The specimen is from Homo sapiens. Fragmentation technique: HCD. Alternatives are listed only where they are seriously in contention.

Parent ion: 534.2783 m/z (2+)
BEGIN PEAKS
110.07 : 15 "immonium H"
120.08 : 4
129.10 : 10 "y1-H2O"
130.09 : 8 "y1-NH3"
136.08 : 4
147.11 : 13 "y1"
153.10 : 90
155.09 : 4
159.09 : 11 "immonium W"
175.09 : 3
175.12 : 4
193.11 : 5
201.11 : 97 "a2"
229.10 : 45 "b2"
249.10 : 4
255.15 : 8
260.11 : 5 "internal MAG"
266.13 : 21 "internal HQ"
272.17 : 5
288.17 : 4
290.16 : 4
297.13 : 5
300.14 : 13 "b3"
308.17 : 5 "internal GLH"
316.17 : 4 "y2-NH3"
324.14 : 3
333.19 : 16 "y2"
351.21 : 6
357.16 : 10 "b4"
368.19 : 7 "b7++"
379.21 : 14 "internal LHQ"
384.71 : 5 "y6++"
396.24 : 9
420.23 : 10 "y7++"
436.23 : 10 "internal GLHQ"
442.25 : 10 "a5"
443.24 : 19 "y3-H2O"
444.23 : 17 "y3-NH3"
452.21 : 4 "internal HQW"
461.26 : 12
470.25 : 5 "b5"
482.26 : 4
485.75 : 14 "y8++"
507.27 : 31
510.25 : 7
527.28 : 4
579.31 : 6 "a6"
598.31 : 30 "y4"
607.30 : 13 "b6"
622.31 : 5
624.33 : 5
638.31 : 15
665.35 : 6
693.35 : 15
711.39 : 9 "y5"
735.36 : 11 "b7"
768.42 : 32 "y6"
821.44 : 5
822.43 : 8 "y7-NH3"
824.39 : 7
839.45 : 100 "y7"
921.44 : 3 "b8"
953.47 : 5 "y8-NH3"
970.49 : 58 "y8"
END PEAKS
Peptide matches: {"PMAGLHQWK": 0.99}
Modifications: none
Calculated mass: 1066.5382 Da
Mass error: +3.6 ppm
Cleavages seen: 8 of 8
Source protein: Leucine-rich repeat-containing protein 28 (LRRC28, Q86X40)
Order not fixed by the main ion series: none